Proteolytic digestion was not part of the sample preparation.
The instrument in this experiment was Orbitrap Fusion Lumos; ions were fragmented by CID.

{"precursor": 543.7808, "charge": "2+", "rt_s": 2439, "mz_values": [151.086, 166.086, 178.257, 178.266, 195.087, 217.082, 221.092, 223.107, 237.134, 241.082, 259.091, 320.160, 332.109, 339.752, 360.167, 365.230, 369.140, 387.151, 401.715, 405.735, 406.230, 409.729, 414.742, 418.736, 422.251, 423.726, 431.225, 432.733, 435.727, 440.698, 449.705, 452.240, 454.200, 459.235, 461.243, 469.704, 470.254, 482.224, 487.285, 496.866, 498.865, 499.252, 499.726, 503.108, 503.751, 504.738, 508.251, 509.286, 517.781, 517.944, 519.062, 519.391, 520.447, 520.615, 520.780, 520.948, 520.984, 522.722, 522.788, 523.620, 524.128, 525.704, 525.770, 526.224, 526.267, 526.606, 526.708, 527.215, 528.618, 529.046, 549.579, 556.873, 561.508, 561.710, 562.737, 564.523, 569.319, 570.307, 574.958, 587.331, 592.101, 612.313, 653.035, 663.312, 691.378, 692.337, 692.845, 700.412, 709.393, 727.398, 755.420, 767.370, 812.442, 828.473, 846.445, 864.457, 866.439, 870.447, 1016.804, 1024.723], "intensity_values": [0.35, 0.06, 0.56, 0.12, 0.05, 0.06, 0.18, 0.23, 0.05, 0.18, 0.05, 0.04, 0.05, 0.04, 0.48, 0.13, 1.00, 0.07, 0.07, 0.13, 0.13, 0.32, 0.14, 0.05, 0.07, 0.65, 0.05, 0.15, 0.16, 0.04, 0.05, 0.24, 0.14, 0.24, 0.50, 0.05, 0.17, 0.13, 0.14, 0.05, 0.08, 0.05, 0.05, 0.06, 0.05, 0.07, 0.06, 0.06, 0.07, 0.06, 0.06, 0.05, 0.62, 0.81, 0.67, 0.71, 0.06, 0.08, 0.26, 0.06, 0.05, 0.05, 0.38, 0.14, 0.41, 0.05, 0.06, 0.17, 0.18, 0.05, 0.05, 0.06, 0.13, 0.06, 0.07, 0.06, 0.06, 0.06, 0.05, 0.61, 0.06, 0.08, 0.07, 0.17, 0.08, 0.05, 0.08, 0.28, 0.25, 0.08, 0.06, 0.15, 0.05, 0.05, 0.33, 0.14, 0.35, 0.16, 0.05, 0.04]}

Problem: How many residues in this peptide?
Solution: A total of 9 residues.

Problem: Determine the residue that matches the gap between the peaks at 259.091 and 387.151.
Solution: Subtraction gives 128.060, which matches the residue mass of glutamine (Q) (128.059).

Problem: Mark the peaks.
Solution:
mz,ion
166.086,y1
223.107,y2
241.082,b2-H2O
259.091,b2
360.167,y3
365.230,internal-KVH
369.140,b3-H2O
387.151,b3
406.230,y7-NH3++
414.742,y7++
422.251,internal-KVHG
423.726,b7-H2O++
432.733,b7++
452.240,b8-H2O++
459.235,y4
461.243,b8++
470.254,y8-H2O++
482.224,b4-H2O
570.307,y5-NH3
587.331,y5
700.412,y6
709.393,b6-H2O
727.398,b6
828.473,y7
846.445,b7-H2O
864.457,b7

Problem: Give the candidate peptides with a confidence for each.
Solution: EEQLKVHGF
P(correct): 99%

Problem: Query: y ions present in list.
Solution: y1, y2, y3, y4, y5, y6 and y7.